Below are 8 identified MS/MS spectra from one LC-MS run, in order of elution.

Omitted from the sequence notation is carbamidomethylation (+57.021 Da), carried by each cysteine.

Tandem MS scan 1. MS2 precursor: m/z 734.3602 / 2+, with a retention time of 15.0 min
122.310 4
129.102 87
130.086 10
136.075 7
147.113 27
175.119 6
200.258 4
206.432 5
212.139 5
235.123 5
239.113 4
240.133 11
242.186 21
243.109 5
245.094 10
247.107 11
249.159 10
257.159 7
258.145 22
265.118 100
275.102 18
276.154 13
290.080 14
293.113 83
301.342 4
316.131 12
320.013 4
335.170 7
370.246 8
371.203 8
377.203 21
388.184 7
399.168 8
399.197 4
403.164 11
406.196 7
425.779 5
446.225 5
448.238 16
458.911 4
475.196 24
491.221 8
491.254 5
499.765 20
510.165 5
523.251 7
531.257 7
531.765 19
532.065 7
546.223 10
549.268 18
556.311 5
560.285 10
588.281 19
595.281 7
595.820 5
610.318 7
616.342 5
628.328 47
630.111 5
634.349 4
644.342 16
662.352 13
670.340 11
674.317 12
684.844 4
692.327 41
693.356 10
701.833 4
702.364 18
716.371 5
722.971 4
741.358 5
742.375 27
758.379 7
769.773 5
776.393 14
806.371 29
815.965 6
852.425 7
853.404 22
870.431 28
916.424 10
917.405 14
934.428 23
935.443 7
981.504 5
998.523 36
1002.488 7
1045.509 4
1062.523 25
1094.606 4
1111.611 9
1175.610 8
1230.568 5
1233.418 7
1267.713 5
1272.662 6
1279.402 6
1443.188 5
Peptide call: EYIKQNPM[Oxidation]ATEK (99%)
Peak identities:
* 129.102 = y1-H2O
* 130.086 = y1-NH3
* 136.075 = Imm-Y
* 147.113 = y1
* 242.186 = IK internal
* 243.109 = QN internal
* 245.094 = PM[Oxidation] internal
* 257.159 = KQ internal
* 258.145 = y2-H2O
* 265.118 = a2
* 275.102 = b2-H2O
* 276.154 = y2
* 293.113 = b2
* 316.131 = PM[Oxidation]A internal
* 370.246 = IKQ internal
* 371.203 = KQN internal
* 377.203 = y3
* 388.184 = b3-H2O
* 406.196 = b3
* 448.238 = y4
* 499.765 = y9-CH4SO 2+
* 523.251 = y9-NH3 2+
* 531.765 = y9 2+
* 546.223 = PM[Oxidation]ATE internal
* 595.281 = y5
* 628.328 = y6-CH4SO
* 644.342 = b5-H2O
* 662.352 = b5
* 674.317 = y6-H2O
* 692.327 = y6
* 702.364 = prec-CH4SO 2+
* 742.375 = y7-CH4SO
* 758.379 = b6-H2O
* 776.393 = b6
* 806.371 = y7
* 870.431 = y8-CH4SO
* 916.424 = y8-H2O
* 917.405 = y8-NH3
* 934.428 = y8
* 998.523 = y9-CH4SO
* 1062.523 = y9
* 1111.611 = y10-CH4SO
* 1175.610 = y10

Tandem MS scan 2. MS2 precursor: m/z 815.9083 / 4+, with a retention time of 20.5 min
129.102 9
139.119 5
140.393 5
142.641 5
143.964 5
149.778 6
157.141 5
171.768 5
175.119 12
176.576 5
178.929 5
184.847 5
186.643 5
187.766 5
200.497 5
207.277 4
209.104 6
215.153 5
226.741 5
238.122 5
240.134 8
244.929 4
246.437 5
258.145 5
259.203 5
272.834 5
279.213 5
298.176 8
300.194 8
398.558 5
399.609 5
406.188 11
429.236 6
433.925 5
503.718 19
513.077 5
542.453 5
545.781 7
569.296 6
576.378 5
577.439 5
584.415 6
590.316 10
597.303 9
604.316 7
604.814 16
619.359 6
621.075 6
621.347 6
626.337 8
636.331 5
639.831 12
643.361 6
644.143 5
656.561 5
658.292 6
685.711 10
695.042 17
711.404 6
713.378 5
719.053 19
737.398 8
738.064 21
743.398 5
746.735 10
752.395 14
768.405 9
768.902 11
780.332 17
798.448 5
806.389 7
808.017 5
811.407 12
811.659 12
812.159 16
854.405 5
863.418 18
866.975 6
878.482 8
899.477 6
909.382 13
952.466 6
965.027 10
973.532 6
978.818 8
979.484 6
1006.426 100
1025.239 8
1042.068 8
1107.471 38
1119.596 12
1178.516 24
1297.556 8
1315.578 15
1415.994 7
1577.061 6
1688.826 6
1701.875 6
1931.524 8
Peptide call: VDIHRKENSGAAEKPVTIHATPEGTSEACR (90%)
Peak identities:
* 175.119 = y1
* 209.104 = HA internal
* 240.134 = KE-H2O internal
* 258.145 = KE internal
* 298.176 = PVT internal
* 300.194 = a3
* 406.188 = y3
* 503.718 = y9 2+
* 604.316 = b11 2+
* 619.359 = PVTIHA internal
* 621.347 = b5
* 639.831 = b12 2+
* 658.292 = y12 2+
* 695.042 = b19 3+
* 752.395 = b21 3+
* 768.405 = b14 2+
* 768.902 = b14 2+ M+1
* 780.332 = y7
* 806.389 = y15-NH3 2+
* 811.407 = prec-H2O 4+
* 811.659 = prec-NH3 4+
* 854.405 = y16-H2O 2+
* 863.418 = y16 2+
* 878.482 = b7
* 909.382 = y8
* 965.027 = b18-NH3 2+
* 973.532 = b18 2+
* 1006.426 = y9
* 1042.068 = b19 2+
* 1107.471 = y10
* 1119.596 = b21-NH3 2+
* 1178.516 = y11
* 1297.556 = y12-H2O
* 1315.578 = y12

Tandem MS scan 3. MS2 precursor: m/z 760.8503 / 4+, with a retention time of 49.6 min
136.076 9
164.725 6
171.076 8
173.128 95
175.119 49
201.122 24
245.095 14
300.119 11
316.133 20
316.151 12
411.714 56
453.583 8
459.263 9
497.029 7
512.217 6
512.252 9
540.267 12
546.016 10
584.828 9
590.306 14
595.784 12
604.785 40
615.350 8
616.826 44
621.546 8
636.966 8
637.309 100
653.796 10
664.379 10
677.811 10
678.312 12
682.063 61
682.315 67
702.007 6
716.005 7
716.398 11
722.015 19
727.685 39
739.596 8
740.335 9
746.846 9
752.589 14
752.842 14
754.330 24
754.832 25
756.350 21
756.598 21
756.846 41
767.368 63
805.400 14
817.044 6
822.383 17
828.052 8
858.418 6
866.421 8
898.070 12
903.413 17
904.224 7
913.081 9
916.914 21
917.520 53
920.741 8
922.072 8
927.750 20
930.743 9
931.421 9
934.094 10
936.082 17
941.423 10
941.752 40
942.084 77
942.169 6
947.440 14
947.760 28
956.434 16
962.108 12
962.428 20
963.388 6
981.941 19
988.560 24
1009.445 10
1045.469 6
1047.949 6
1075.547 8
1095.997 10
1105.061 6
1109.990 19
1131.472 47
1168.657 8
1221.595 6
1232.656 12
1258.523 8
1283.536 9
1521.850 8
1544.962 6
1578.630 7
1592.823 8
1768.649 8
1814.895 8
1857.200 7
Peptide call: SLDNEWDRDYGRPLDEQESQFRER (99%)
Peak identities:
* 136.076 = Imm-Y
* 173.128 = a2
* 175.119 = y1
* 201.122 = b2
* 316.151 = b3
* 411.714 = y6 2+
* 540.267 = y8 2+
* 590.306 = y4-NH3
* 595.784 = y9-H2O 2+
* 604.785 = y9 2+
* 637.309 = y15 3+
* 653.796 = y10-NH3 2+
* 682.063 = y21 4+
* 682.315 = y21 4+ M+1
* 727.685 = y17 3+
* 740.335 = b18 3+
* 754.330 = b12 2+
* 754.832 = b12 2+ M+1
* 756.350 = prec-H2O 4+
* 756.598 = prec-NH3 4+
* 756.846 = prec-NH3 4+ M+1
* 767.368 = y12 2+
* 805.400 = y6-NH3
* 828.052 = y19 3+
* 913.081 = b22 3+
* 916.914 = b15 2+
* 947.440 = y22 3+
* 1045.469 = b17 2+
* 1109.990 = b18 2+
* 1131.472 = b9

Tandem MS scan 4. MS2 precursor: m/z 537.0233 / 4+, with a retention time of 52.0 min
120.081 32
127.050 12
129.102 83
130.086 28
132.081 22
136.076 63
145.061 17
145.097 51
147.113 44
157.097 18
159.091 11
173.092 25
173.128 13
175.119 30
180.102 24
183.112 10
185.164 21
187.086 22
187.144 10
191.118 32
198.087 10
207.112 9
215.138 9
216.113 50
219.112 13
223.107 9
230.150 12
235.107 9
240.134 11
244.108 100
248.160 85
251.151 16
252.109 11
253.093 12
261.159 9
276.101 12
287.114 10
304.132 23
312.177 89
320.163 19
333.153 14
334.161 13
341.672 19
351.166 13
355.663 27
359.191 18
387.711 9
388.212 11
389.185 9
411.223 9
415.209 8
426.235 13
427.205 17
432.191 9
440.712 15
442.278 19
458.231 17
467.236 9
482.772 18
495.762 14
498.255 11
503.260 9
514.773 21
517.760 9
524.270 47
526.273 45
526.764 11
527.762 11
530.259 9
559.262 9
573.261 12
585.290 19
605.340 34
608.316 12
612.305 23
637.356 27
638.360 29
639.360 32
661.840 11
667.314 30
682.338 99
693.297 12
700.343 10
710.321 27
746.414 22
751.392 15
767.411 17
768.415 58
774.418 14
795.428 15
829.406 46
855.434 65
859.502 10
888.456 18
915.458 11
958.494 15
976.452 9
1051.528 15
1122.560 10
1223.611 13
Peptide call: [Carbamyl]-TANKDHLVTAYNHLFETK (99%)
Peak identities:
* 120.081 = Imm-F
* 129.102 = y1-H2O
* 130.086 = y1-NH3
* 136.076 = Imm-Y
* 145.061 = b1
* 147.113 = y1
* 180.102 = y3-H2O 2+
* 198.087 = b2-H2O
* 230.150 = y2-H2O
* 248.160 = y2
* 355.663 = b6 2+
* 359.191 = y3-H2O
* 387.711 = y6 2+
* 458.231 = b4
* 503.260 = b9-H2O 2+
* 524.270 = y4
* 573.261 = b5
* 612.305 = y10 2+
* 637.356 = y5
* 661.840 = y11 2+
* 693.297 = b6-NH3
* 710.321 = b6
* 774.418 = y6
* 888.456 = y7
* 1051.528 = y8
* 1122.560 = y9
* 1223.611 = y10

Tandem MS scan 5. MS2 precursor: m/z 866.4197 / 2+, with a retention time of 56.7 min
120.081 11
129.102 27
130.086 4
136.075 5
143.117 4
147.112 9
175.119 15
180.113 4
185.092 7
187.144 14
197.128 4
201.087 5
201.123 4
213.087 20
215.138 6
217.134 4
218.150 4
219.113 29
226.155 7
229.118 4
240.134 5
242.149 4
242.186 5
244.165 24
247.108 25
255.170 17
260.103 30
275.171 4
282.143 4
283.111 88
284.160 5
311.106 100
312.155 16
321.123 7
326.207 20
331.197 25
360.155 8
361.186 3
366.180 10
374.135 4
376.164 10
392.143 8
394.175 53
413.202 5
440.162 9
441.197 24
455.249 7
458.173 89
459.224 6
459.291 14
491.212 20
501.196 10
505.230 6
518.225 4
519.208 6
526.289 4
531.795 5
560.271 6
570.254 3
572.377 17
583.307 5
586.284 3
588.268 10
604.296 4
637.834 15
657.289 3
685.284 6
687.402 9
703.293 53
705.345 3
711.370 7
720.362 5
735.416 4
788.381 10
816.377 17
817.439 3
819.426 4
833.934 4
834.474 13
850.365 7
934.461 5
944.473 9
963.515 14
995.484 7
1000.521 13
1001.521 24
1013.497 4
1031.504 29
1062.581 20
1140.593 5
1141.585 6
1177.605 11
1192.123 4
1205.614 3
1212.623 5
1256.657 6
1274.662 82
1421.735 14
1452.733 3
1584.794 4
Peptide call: M[Oxidation]YFPDVEFDIKSPK (99%)
Peak identities:
* 120.081 = Imm-F
* 129.102 = y1-H2O
* 130.086 = y1-NH3
* 136.075 = Imm-Y
* 147.112 = y1
* 185.092 = SP internal
* 201.123 = VE-CO internal
* 213.087 = PD internal
* 226.155 = y2-H2O
* 229.118 = VE internal
* 242.186 = IK internal
* 244.165 = y2
* 247.108 = b2-CH4SO
* 283.111 = a2
* 311.106 = b2
* 312.155 = PDV internal
* 331.197 = y3
* 360.155 = FPD internal
* 374.135 = EFD-H2O internal
* 392.143 = EFD internal
* 394.175 = b3-CH4SO
* 440.162 = b3-H2O
* 441.197 = PDVE internal
* 458.173 = b3
* 459.224 = FPDV internal
* 459.291 = y4
* 491.212 = DVEF internal
* 505.230 = EFDI internal
* 531.795 = y9 2+
* 572.377 = y5
* 588.268 = PDVEF internal
* 637.834 = y11 2+
* 687.402 = y6
* 703.293 = PDVEFD internal
* 711.370 = y12 2+
* 817.439 = y7-NH3
* 834.474 = y7
* 963.515 = y8
* 1062.581 = y9
* 1177.605 = y10
* 1256.657 = y11-H2O
* 1274.662 = y11
* 1421.735 = y12
* 1584.794 = y13

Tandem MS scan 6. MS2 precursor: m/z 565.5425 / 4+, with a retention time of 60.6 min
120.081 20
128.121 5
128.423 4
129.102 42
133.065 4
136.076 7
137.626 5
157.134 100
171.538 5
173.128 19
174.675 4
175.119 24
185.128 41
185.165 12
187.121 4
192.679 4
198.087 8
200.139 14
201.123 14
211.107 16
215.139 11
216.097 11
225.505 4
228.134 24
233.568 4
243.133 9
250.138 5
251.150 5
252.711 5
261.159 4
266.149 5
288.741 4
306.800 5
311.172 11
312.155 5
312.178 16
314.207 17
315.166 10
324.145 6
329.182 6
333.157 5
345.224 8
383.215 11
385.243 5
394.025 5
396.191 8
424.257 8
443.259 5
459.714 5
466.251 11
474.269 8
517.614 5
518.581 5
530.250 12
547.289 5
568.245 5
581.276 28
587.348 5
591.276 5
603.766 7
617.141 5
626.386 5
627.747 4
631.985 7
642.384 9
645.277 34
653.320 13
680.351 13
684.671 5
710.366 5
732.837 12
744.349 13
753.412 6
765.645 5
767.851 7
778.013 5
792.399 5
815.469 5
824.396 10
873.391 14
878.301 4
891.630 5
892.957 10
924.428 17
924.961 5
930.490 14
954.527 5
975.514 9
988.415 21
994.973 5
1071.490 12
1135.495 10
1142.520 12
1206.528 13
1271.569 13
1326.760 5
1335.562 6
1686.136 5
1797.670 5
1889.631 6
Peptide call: ALVQSLLAKEAFDEVDM[Oxidation]AHR (99%)
Peak identities:
* 120.081 = Imm-F
* 157.134 = a2
* 175.119 = y1
* 185.128 = b2
* 311.172 = QSL-H2O internal
* 312.178 = y2
* 314.207 = SLL internal
* 315.166 = VQS internal
* 329.182 = QSL internal
* 383.215 = y3
* 385.243 = SLLA internal
* 466.251 = y4-CH4SO
* 530.250 = y4
* 568.245 = y9 2+
* 581.276 = y5-CH4SO
* 603.766 = y10 2+
* 645.277 = y5
* 680.351 = y6-CH4SO
* 744.349 = y6
* 767.851 = y13 2+
* 792.399 = y14-CH4SO 2+
* 824.396 = y14 2+
* 873.391 = y7
* 988.415 = y8
* 1071.490 = y9-CH4SO
* 1142.520 = y10-CH4SO
* 1206.528 = y10
* 1271.569 = y11-CH4SO
* 1335.562 = y11

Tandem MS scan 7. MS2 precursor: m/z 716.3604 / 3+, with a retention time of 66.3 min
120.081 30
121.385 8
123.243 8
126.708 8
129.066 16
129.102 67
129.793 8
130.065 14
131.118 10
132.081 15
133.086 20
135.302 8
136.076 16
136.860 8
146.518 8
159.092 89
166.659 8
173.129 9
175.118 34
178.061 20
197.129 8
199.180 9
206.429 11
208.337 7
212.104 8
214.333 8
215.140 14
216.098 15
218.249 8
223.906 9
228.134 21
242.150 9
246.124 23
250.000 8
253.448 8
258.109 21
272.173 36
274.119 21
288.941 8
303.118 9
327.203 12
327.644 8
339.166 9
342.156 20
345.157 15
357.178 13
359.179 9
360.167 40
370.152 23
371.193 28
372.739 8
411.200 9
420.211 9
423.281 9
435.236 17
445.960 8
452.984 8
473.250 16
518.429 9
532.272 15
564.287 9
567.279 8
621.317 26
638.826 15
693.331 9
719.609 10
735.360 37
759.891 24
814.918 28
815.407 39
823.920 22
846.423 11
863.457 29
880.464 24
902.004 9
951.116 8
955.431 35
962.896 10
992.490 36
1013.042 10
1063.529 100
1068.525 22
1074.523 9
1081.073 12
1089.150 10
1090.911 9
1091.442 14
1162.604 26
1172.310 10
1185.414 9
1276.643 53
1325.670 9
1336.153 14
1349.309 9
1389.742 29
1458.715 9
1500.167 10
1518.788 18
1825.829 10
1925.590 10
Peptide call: GGSWIQEINVAEKNWYPR (99%)
Peak identities:
* 136.076 = Imm-Y
* 159.092 = Imm-W
* 175.118 = y1
* 228.134 = IN internal
* 242.150 = IQ internal
* 246.124 = SW-CO internal
* 258.109 = QE internal
* 272.173 = y2
* 274.119 = SW internal
* 327.203 = INV internal
* 339.166 = EIN-H2O internal
* 357.178 = EIN internal
* 370.152 = b4-H2O
* 371.193 = IQE internal
* 435.236 = y3
* 532.272 = y8 2+
* 621.317 = y4
* 638.826 = y10 2+
* 735.360 = y5
* 759.891 = y12 2+
* 814.918 = y13-H2O 2+
* 815.407 = y13-NH3 2+
* 823.920 = y13 2+
* 846.423 = y6-NH3
* 863.457 = y6
* 880.464 = y14 2+
* 992.490 = y7
* 1063.529 = y8
* 1162.604 = y9
* 1276.643 = y10
* 1389.742 = y11
* 1518.788 = y12

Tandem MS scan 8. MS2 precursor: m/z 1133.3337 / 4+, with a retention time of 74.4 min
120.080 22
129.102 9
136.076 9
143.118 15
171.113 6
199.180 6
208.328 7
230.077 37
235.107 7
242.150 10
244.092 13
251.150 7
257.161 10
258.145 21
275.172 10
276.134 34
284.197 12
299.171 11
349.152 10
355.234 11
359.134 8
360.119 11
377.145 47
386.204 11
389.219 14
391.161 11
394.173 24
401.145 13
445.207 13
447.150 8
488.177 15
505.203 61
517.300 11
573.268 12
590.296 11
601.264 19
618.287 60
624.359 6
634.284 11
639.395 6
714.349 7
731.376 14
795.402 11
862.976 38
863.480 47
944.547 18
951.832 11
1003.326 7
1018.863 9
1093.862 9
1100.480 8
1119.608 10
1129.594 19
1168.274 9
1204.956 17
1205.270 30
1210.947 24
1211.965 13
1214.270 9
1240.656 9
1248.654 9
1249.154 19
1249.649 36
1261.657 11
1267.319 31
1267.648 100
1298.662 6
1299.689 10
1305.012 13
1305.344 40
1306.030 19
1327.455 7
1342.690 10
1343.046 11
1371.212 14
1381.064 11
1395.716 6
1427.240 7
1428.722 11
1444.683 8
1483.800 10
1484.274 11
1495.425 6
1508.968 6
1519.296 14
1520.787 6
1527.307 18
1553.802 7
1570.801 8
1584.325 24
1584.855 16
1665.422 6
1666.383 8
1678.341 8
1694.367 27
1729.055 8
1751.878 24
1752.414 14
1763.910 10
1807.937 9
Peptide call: NDFQLIGIQDGYLSLLQDSGEVREDLRLPEGDLGKEIEQK (90%)
Peak identities:
* 120.080 = Imm-F
* 129.102 = y1-H2O
* 136.076 = Imm-Y
* 230.077 = b2
* 257.161 = y2-H2O
* 258.145 = y2-NH3
* 275.172 = y2
* 284.197 = LIG internal
* 299.171 = GIQ internal
* 349.152 = a3
* 355.234 = QLI internal
* 359.134 = b3-H2O
* 360.119 = b3-NH3
* 377.145 = b3
* 386.204 = y3-H2O
* 389.219 = FQL internal
* 391.161 = DFQ internal
* 488.177 = b4-NH3
* 505.203 = b4
* 517.300 = y4
* 590.296 = a5
* 601.264 = b5-NH3
* 618.287 = b5
* 714.349 = b6-NH3
* 731.376 = b6
* 862.976 = y15 2+
* 863.480 = y15 2+ M+1
* 944.547 = y8
* 951.832 = y25 3+
* 1129.594 = y30 3+
* 1240.656 = y22-NH3 2+
* 1249.154 = y22 2+
* 1249.649 = y22 2+ M+1
* 1267.319 = y34 3+
* 1267.648 = y34 3+ M+1
* 1305.012 = y35 3+
* 1305.344 = y35 3+ M+1
* 1342.690 = y12
* 1427.240 = y25 2+
* 1483.800 = y26 2+
* 1527.307 = y27 2+

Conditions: In terms of species, the sample is from Homo sapiens. Sample conditions: clinical group: histologically normal; time: fetal; material: ovary; extract: basic reversed-phase peptide fractionation; method: basic reversed-phase fractionation, LTQ Orbitrap Elite; fraction: 16. Proteolysis: trypsin. Frag. method: HCD.